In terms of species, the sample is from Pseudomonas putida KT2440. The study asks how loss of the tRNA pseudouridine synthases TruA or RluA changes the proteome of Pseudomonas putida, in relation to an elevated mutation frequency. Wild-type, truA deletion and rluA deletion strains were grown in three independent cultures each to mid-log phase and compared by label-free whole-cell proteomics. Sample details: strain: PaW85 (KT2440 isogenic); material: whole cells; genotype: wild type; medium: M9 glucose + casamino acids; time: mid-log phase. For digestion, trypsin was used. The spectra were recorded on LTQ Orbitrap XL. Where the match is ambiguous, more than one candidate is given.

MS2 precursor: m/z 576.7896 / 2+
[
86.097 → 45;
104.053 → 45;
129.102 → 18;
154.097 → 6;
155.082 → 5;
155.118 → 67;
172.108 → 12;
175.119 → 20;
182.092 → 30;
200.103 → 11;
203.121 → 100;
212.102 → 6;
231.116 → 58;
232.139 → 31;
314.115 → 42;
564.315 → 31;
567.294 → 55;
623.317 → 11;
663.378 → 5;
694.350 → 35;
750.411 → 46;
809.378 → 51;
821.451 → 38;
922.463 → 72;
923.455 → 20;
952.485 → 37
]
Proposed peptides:
- VMLDAYLDGR: very high
Formula: C50H81N13O16S
Error: +0.1 ppm
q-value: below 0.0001
Protein match: ATP synthase gamma chain (atpG, Q88BX3)
Position in protein: 155-164
Organism: Pseudomonas putida
Precursor neutral mass: 1151.565 Da
Ions assigned: 175.119 -> y1; 232.139 -> y2; 623.317 -> y5; 694.350 -> y6; 809.378 -> y7; 922.463 -> y8; 231.116 -> b2; 203.121 -> a2; 86.097 -> imm L/I; 104.053 -> imm M